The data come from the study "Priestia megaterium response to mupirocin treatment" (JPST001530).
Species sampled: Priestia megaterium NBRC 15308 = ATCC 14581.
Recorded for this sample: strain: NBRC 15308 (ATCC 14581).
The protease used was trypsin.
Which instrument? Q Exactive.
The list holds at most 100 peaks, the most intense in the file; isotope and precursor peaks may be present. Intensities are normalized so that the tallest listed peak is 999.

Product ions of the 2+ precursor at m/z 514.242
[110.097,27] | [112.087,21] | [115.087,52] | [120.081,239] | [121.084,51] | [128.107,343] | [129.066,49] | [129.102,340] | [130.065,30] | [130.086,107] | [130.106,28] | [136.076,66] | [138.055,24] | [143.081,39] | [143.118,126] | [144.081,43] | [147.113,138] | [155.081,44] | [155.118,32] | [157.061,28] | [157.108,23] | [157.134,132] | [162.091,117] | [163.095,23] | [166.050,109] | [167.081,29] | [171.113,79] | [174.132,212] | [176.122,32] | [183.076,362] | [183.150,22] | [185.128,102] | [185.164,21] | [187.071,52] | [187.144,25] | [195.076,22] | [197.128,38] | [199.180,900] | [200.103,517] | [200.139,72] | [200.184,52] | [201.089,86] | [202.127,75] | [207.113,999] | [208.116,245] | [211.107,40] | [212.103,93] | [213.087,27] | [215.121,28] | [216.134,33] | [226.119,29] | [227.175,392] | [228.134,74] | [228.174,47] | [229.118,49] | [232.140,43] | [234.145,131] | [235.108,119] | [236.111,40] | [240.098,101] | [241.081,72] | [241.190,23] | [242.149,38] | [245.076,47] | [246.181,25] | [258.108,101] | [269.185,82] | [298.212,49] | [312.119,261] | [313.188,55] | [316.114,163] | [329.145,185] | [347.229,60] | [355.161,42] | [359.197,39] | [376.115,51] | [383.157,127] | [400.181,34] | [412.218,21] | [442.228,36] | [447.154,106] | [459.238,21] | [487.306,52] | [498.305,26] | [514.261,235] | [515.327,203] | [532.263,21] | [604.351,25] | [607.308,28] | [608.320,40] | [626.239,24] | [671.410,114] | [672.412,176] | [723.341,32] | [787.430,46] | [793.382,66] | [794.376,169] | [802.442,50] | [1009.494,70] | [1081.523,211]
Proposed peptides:
#1 SFADEMISK [very high, 99%]
Modifications: none | Monoisotopic mass: 1026.4692 Da | Explained intensity: 25% | Bonds covered: 5 of 8 | Protein: Short chain dehydrogenase family protein (BG04_4321, A0A0B6ANC0) | Protein positions: 162-170 | Neutral mass: 1026.469 Da | Residues the ladder does not order: S1-F2, A3-D4, E5-M6
Annotated peaks:
mz,ion
120.081,F immonium
121.084,F immonium isotope
129.102,y1-H2O+
130.086,y1-NH3+
130.106,y1-H2O+ isotope
147.113,y1+
207.113,a2+
208.116,a2+ isotope
216.134,y2-H2O+
234.145,y2+
235.108,b2+
236.111,b2+ isotope
347.229,y3+
607.308,y5+
793.382,y7+